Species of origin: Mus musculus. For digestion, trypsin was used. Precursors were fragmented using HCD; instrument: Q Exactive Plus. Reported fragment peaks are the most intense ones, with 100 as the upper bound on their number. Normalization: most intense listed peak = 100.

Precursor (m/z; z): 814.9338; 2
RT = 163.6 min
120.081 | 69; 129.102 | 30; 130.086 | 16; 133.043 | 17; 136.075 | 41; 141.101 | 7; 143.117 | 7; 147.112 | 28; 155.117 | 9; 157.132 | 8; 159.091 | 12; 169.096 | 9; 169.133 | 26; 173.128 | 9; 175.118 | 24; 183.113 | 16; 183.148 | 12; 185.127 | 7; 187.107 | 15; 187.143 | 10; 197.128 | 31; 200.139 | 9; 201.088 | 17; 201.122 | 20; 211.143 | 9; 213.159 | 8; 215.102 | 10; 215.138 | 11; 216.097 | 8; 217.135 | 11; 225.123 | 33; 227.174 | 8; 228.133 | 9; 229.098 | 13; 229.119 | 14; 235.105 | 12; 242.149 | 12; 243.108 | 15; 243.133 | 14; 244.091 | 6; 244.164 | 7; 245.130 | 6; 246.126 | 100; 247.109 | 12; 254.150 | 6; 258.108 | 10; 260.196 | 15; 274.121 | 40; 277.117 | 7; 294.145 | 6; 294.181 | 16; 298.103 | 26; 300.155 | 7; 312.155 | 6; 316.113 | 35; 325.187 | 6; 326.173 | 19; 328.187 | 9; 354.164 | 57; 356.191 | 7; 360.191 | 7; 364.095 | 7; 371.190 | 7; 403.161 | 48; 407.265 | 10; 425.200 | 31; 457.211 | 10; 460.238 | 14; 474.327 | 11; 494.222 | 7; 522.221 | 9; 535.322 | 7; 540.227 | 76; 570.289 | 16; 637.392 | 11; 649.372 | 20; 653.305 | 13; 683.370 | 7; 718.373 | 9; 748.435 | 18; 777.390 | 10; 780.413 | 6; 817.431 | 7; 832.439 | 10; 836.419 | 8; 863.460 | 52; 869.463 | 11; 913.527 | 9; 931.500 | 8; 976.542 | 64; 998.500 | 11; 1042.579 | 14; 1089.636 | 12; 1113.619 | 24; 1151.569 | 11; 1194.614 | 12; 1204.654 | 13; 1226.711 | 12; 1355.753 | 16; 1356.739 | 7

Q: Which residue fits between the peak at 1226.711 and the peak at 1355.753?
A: Gap: 129.042 | Match: glutamate (E) | Residue mass: 129.043

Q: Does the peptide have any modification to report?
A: Yes, this peptide has carbamidomethylation on C1.

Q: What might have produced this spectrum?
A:
#1 C[Carbamidomethyl]LELAEYLYTIIK - 99%

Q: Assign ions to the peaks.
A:
* 129.102 = y1-18
* 130.086 = y1-17
* 133.043 = a1
* 136.075 = imm. Y
* 147.112 = y1
* 246.126 = a2
* 260.196 = y2
* 274.121 = b2
* 403.161 = b3
* 474.327 = y4
* 637.392 = y5
* 913.527 = y7
* 1042.579 = y8
* 1113.619 = y9
* 1226.711 = y10
* 1355.753 = y11

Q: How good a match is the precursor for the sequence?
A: The mass error is -0.1 ppm, as the calculated m/z is 814.9338.

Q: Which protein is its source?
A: Glutamate decarboxylase 2 (Gad2, P48320), residues 474 to 486.